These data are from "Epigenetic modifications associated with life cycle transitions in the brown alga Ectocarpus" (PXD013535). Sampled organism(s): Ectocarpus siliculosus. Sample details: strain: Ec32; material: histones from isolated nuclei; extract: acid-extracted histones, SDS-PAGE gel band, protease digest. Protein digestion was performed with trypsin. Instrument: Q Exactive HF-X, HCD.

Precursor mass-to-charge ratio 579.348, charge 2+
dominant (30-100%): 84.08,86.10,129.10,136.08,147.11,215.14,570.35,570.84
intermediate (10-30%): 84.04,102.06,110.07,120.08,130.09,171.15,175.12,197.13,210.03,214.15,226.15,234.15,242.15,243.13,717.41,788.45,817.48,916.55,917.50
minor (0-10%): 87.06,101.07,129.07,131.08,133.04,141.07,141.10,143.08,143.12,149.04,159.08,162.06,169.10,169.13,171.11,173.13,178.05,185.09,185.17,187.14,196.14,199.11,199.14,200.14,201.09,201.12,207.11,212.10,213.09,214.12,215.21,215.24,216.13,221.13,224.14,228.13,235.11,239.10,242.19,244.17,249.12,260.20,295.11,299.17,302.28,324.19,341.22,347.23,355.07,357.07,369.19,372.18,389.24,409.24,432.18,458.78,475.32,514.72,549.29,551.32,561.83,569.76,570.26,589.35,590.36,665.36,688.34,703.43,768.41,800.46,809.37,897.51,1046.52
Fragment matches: y_1 +K 147.11, y_2 +S 234.15, y_3 +L 347.23, y_4 +K 475.32, y_5 +D 590.36, y_6 +L 703.43, y_7 +N 817.48, y_7++ 409.24, y_8 +V 916.55, y_8++ 458.78, b_2 +QL 242.15, b_3 +V 341.22, y_1-H2O 129.10, y_1-NH3 130.09, y_2-H2O 216.13, y_7-NH3 800.46, b_2-H2O 224.14, b_3-NH3 324.19, b_5-NH3 551.32, b_6-H2O 665.36, a_1 101.07, a_2 214.15, p-H2O++ 570.35, p-NH3++ 570.84, immonium Q-NH3 84.04, immonium K-NH3 84.08, immonium L/I 86.10, immonium N 87.06
Possible peptides:
#1 QLVNLDKLSK, 99%
Molecular formula: C51H92N14O16
Theoretical neutral mass: 1156.6816 Da
Bond coverage: 8 of 9
Protein match: N/a (Copine, D7FXN0)
Species: Ectocarpus siliculosus
Precursor neutral mass: 1156.681 Da
Probably co-isolated: LEEAGATVELK [z=2] - b_2 243.13, y_2 260.20, b_3 372.18, y_3 389.24, y_5 589.35, y_7 717.41, y_8 788.45